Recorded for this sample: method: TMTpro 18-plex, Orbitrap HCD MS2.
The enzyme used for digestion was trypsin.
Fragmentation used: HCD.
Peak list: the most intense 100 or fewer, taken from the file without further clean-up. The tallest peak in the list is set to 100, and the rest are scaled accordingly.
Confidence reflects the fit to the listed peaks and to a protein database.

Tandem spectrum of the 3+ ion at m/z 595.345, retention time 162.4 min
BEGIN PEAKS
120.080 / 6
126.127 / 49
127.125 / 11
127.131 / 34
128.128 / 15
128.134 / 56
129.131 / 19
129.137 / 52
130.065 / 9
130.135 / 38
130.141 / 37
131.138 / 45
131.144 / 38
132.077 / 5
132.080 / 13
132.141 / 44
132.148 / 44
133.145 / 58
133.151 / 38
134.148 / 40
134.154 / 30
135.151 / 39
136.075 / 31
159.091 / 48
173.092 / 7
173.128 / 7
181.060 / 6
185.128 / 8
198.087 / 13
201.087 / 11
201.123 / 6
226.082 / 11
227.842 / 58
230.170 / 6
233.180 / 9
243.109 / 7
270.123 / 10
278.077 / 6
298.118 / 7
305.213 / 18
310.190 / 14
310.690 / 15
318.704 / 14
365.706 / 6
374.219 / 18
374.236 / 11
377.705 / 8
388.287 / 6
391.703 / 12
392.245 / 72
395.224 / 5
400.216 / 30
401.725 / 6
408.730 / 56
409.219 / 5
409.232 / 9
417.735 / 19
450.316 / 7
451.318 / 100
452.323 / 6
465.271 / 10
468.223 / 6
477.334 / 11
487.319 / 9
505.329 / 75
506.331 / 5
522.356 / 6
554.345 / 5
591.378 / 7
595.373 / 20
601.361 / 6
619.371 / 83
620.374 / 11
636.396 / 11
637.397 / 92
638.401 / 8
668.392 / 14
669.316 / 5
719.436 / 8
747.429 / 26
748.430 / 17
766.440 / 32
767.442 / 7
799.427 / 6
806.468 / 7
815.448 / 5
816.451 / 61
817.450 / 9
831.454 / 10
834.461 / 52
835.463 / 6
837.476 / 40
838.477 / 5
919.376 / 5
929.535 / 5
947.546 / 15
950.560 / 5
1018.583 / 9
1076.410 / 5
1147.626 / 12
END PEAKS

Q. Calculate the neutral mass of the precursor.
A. 1783.013 Da, which is the difference m/z − 1.00728 multiplied by 3.

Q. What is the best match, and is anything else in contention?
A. {"[+304.2071]-SLNQSLAEWK[+304.2071]": "99%"}

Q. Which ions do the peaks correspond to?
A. 126.127 (reporter ion); 127.125 (reporter ion); 127.131 (reporter ion); 128.128 (reporter ion); 128.134 (reporter ion); 129.131 (reporter ion); 129.137 (reporter ion); 130.135 (reporter ion); 130.141 (reporter ion); 131.138 (reporter ion); 131.144 (reporter ion); 132.141 (reporter ion); 132.148 (reporter ion); 133.145 (reporter ion); 133.151 (reporter ion); 134.148 (reporter ion); 134.154 (reporter ion); 135.151 (reporter ion); 159.091 (W immonium); 173.092 (int(AE-CO)); 173.128 (int(SL-CO)); 185.128 (int(LA)); 201.087 (int(AE)); 201.123 (int(SL)); 243.109 (int(NQ)); 305.213 (intact tag); 310.690 (y2-NH3 2+); 392.245 (b1); 400.216 (int(QSLA)); 451.318 (y1); 452.323 (y1 isotope); 477.334 (a2); 487.319 (b2-H2O); 505.329 (b2); 506.331 (b2 isotope); 591.378 (a3); 601.361 (b3-H2O); 619.371 (b3); 620.374 (b3 isotope); 637.397 (y2); 638.401 (y2 isotope); 719.436 (a4); 747.429 (b4); 748.430 (y3-H2O); 766.440 (y3); 767.442 (y3 isotope); 806.468 (a5); 816.451 (b5-H2O); 817.450 (b5-H2O isotope); 834.461 (b5); 835.463 (b5 isotope); 837.476 (y4); 838.477 (y4 isotope); 929.535 (b6-H2O); 947.546 (b6); 950.560 (y5); 1018.583 (b7); 1147.626 (b8)

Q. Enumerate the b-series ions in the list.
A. b1, b2, b3, b4, b5, b6, b7 and b8.